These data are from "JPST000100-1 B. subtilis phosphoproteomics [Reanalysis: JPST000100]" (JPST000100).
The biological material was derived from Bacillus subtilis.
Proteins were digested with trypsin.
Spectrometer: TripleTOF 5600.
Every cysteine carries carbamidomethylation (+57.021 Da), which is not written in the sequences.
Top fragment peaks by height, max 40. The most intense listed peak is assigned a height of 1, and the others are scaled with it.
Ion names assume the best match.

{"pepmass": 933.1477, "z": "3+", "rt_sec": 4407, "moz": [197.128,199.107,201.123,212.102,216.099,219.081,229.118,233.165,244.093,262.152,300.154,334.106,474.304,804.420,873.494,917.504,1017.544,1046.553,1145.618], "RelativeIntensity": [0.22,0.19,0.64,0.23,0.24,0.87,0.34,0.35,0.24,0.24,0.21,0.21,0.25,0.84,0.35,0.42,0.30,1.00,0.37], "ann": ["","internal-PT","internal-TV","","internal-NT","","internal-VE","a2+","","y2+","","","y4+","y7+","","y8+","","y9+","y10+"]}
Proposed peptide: IFNTYGPTEATVAVTSVEITNDVISR (0.60)
Precursor neutral mass: 2796.421 Da